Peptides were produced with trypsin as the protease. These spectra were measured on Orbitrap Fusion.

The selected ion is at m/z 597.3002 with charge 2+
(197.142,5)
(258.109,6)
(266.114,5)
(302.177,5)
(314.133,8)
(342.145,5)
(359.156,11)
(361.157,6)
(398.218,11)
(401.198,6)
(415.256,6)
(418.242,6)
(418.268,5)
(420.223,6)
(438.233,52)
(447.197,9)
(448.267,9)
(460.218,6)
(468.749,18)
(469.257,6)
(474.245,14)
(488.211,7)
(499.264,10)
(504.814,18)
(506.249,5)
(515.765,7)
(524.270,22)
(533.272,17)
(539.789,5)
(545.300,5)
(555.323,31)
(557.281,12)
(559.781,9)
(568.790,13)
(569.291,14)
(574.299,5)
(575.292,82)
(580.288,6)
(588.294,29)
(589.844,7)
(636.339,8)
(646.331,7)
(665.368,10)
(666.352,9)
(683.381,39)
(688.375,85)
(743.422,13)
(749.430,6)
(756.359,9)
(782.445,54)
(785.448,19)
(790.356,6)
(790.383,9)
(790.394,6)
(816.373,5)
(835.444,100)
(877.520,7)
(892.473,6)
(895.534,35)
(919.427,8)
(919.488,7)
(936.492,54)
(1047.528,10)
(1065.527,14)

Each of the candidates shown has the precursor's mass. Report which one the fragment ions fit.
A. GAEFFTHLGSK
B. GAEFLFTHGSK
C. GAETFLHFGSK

C: GAETFLHFGSK.

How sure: 99%
Fragment assignments: 258.109 = b3, 359.156 = b4, 398.218 = int. FLH, 420.223 = y4-H2O, 438.233 = y4, 468.749 = y8^2, 488.211 = b5-H2O, 499.264 = int. TFLH, 524.270 = y9-H2O^2, 533.272 = y9^2, 557.281 = y5-H2O, 559.781 = y10-H2O^2, 568.790 = y10^2, 569.291 = y10^2+i, 575.292 = y5, 588.294 = parent-H2O^2, 688.375 = y6, 756.359 = b7, 835.444 = y7, 936.492 = y8, 1047.528 = y9-H2O, 1065.527 = y9